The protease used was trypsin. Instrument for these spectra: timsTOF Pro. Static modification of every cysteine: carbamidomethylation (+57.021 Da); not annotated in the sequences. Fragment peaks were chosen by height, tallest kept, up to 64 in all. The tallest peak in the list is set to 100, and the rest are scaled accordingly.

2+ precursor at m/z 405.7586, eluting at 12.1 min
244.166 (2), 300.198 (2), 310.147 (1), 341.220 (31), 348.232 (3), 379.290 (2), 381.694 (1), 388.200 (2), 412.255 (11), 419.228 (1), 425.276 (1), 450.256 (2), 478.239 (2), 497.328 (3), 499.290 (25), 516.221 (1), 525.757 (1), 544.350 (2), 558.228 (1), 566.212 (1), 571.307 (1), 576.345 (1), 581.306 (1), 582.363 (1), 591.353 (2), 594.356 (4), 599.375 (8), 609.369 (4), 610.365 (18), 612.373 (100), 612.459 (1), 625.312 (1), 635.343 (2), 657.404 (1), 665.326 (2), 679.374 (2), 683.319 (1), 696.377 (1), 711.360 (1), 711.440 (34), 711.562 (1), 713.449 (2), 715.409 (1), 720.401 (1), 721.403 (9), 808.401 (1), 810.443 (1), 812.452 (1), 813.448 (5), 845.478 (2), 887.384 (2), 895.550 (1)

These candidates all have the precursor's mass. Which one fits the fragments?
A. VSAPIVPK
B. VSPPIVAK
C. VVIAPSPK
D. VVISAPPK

Result: D, VVISAPPK. The counts of b and y ions that match are 2 for A, 1 for B, 4 for C and 6 for D.

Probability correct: 0.99
Labelled peaks: 244.166 [y(2)], 341.220 [y(3)], 412.255 [y(4)], 499.290 [y(5)], 594.356 [y(6)-H2O], 612.373 [y(6)], 711.440 [y(7)]